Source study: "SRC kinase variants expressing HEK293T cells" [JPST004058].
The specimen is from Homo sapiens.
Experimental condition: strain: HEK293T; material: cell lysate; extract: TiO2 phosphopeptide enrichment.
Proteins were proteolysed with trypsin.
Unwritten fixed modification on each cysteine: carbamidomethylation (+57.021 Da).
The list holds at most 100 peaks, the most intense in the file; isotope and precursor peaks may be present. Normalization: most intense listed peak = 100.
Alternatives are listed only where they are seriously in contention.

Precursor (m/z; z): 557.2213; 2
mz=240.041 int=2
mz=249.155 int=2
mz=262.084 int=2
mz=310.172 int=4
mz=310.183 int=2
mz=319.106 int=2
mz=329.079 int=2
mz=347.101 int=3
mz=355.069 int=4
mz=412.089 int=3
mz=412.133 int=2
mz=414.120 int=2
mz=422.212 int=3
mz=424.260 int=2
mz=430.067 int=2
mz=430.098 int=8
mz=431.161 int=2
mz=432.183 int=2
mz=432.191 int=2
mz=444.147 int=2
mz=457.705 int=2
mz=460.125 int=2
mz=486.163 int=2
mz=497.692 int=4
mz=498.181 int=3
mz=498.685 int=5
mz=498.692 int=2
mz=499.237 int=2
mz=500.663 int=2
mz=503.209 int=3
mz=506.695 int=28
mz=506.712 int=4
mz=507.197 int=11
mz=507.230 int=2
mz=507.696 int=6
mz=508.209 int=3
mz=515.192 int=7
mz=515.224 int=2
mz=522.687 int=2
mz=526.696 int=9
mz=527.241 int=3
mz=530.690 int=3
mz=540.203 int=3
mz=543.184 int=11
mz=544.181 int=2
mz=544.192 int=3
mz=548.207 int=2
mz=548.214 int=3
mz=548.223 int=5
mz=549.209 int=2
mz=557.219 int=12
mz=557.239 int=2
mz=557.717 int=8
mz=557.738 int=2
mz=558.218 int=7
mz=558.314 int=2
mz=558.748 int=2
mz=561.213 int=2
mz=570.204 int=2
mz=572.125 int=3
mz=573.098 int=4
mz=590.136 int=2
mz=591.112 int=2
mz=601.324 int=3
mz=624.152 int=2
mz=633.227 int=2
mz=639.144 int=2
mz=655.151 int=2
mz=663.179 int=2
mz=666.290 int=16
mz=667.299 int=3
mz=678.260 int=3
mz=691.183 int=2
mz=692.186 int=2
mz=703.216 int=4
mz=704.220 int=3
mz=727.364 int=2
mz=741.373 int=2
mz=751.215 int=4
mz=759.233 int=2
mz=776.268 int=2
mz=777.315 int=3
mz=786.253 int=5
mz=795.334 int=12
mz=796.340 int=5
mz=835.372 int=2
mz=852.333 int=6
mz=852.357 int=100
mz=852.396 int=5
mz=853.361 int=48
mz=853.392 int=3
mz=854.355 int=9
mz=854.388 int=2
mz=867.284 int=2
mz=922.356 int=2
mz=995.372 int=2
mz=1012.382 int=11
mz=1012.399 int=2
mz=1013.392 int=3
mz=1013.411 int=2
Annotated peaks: y2 at 310.172 | y4 at 666.290 | y5 at 795.334 | y6 at 852.357 | y7 at 1012.382 | y7++ at 506.695 | b2 at 262.084 | b3 at 319.106 | b5 at 691.183 | y5-H2O at 777.315 | y7-NH3 at 995.372 | y7-H2O++ at 497.692 | y7-NH3++ at 498.181 | b6-H2O at 786.253 | prec-H2O++ at 548.214 | prec++ at 557.219 | internal CGE at 347.101 | internal GEY(+79.97)-H2O at 412.089 | internal GEY(+79.97) at 430.098 | internal EY(+79.97)I at 486.163 | internal GEY(+79.97)I at 543.184 | y7++ M+1 at 507.197 | y7++ M+2 at 507.696 | internal GEY(+79.97)I M+1 at 544.192 | prec++ M+1 at 557.717 | prec++ M+2 at 558.218 | y4 M+1 at 667.299 | y5 M+1 at 796.340 | y6 M+1 at 853.361 | y7 M+1 at 1013.392
Proposed peptides:
1. TCGEY(+79.97)IYK	confident, 99%
Modifications: phosphorylation on Y5
Elemental formula: C46H69N10O18PS
Calculated mass: 1112.4250 Da
Share of listed intensity explained: 63%
Observed mass: 1112.428 Da